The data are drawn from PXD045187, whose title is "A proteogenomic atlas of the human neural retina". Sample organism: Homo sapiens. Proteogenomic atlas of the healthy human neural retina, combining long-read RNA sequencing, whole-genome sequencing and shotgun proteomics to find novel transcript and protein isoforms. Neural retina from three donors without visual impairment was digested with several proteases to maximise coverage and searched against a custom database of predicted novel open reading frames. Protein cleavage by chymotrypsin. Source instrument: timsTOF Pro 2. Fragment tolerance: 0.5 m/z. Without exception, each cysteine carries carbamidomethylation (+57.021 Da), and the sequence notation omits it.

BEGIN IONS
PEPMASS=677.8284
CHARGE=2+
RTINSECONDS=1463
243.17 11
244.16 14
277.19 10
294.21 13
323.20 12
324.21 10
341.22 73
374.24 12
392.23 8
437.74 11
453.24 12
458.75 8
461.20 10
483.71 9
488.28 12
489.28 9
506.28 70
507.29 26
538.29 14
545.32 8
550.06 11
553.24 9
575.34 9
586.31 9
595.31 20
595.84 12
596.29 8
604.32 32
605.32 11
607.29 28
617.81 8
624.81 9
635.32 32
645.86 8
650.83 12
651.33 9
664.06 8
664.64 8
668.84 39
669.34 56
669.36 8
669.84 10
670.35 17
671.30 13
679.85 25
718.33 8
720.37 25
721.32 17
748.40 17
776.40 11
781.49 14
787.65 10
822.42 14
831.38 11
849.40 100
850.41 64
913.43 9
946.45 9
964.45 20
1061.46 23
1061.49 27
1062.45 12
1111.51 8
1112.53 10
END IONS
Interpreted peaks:
m/z 294.21: y2
m/z 506.28: y4
m/z 635.32: y5
m/z 748.40: y6
m/z 964.45: y8
m/z 1111.51: y9
m/z 244.16: b2
m/z 607.29: b5
m/z 720.37: b6
m/z 849.40: b7
m/z 946.45: b8
m/z 1061.49: b9
m/z 277.19: y2-NH3
m/z 392.23: y3-NH3
m/z 488.28: y4-H2O
m/z 374.24: b3-NH3
m/z 461.20: b4-NH3
m/z 831.38: b7-H2O
m/z 668.84: precursor-H2O²⁺
m/z 507.29: y4 13C
m/z 850.41: b7 13C
m/z 1062.45: b9 13C
Interpretation: KDFSELEPDKF
Match confidence: very strong
Could also be: n/a
PTMs: none
Formula: C62H91N13O21
Monoisotopic mass: 1353.6452 Da
Explained intensity: 49%
Bonds covered: 7 of 10
Species: Homo sapiens
Order not fixed by the main ion series: K1-D2, S4-E5, K10-F11